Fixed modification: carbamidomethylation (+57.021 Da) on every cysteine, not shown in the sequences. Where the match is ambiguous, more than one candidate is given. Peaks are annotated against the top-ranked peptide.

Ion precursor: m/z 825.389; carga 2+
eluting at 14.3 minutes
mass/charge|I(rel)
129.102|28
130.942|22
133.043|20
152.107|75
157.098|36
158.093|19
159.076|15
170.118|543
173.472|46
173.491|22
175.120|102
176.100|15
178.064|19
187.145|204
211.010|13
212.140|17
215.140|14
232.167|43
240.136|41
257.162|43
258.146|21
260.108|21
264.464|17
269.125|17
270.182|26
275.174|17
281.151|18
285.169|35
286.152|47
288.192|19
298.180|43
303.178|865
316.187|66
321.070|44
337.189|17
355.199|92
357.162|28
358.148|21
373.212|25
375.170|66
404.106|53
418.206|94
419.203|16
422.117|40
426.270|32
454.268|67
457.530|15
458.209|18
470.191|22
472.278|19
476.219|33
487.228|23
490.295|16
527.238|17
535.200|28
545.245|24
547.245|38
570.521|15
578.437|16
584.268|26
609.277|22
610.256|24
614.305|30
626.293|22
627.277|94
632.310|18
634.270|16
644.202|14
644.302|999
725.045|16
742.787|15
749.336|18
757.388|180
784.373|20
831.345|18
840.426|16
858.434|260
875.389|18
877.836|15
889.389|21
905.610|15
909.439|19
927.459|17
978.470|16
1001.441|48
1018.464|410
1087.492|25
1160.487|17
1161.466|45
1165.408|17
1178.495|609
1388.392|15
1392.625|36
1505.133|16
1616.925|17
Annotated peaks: 175.120: y1 +R, 303.178: y2 +Q, 418.206: y3 +D, 547.245: y4 +E, 644.302: y5 +P, 757.388: y6 +L, 858.434: y7 +T, 1018.464: y8 +C, 1178.495: y9 +C, 1392.625: y10 +K(+86.04), 157.098: b2 +VG, 258.146: b3 +T, 472.278: b4 +K(+86.04), 632.310: b5 +C, 158.093: y1-NH3, 285.169: y2-H2O, 286.152: y2-NH3, 626.293: y5-H2O, 627.277: y5-NH3, 840.426: y7-H2O, 1001.441: y8-NH3, 1160.487: y9-H2O, 1161.466: y9-NH3, 240.136: b3-H2O, 454.268: b4-H2O, 614.305: b5-H2O, 129.102: a2, 159.076: int(GT), 187.145: int(TL-CO), 215.140: int(TL), 288.192: int(TK(+86.04)-CO), 298.180: int(TK(+86.04)-H2O), 316.187: int(TK(+86.04)), 321.070: int(CC), 355.199: int(GTK(+86.04)-H2O), 373.212: int(GTK(+86.04)), 375.170: int(K(+86.04)C), 404.106: int(CCT-H2O), 422.117: int(CCT), 458.209: int(TK(+86.04)C-H2O), 470.191: int(PEDQ), 476.219: int(TK(+86.04)C), 535.200: int(K(+86.04)CC), 133.043: imm(C(cam))
Best candidate: VGTK(+86.04)CCTLPEDQR (prob. 90%)
PTMs: hydroxyisobutyrylation on K4 | Calculated monoisotopic mass: 1648.7549 Da | Explained intensity: 76% | From protein: Albumin (Alb, P07724) | Residues: 457-469 | Taxon: Mus musculus | Observed mass: 1648.763 Da | Residues whose order the peaks leave open: V1-G2

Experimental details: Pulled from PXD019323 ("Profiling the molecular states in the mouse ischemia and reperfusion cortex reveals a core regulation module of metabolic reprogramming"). Sampled organism(s): Mus musculus. The study examines how lactate accumulating during the ischemia stage of ischemic stroke affects brain injury through protein lysine lactylation. Label-free proteome and lactylproteome profiling compared mouse ischemic cortex from sham mice, mice after 6 h ischemia, and mice after 1.5 h ischemia plus 24 h reperfusion, with three replicates per group. Digestion protease: trypsin. These are HCD spectra acquired on Q Exactive Plus.